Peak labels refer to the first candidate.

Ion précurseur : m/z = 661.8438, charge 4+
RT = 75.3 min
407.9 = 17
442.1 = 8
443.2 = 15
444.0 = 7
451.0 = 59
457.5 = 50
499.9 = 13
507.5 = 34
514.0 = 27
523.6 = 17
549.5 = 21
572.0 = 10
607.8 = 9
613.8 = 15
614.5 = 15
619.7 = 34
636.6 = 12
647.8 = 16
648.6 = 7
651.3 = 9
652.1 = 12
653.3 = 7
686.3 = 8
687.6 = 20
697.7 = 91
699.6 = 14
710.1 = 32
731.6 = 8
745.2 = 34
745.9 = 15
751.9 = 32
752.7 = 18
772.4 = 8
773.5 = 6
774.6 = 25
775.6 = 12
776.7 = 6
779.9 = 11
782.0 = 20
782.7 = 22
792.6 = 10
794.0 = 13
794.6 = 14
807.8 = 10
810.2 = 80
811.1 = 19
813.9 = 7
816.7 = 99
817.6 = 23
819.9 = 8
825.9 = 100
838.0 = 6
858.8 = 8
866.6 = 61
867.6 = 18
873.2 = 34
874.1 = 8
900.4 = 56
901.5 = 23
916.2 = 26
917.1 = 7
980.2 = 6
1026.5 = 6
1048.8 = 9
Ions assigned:
ion	m/z
b14^2	816.7
y13^2	810.2
y14^2	866.6
y7^2	451.0
y7	900.4
b8^2	457.5
y8^2	507.5
b15^2	873.2
y18^3	745.2
b13^2	751.9
y11^2	710.1
b9^2	514.0
y15^2	916.2
y12^2	774.6
y7+i	901.5
b10^2 or b5	549.5
b12^2	687.6
b7^2	407.9
b11^2	613.8
y17^3	699.6
y10^2	636.6
y17^2	1048.8
b6	686.3
y16^2	980.2
b9	1026.5
Top hit: GILQHHQVIAEFEEIPEENRQK
Confidence: secure, 99%
Other candidates: none in contention
Mods: none
Elemental formula: C116H182N34O37
Monoisotopic mass: 2643.3405 Da
Matched intensity: 55%
Neutral mass: 2643.346 Da

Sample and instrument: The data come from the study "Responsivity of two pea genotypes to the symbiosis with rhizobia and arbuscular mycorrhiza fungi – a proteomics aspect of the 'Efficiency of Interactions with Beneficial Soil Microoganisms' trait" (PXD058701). organism=Lathyrus oleraceus. The sample: strain: k-3358 (low responsive); material: root; treatment: non-inoculated control; time: 4 weeks growth; medium: non-sterile soil. The proteins were cleaved with trypsin. Mass spectrometer: LTQ Orbitrap. Fragmentation method: CID. Low-resolution MS/MS; allow 0.5 m/z on fragment masses.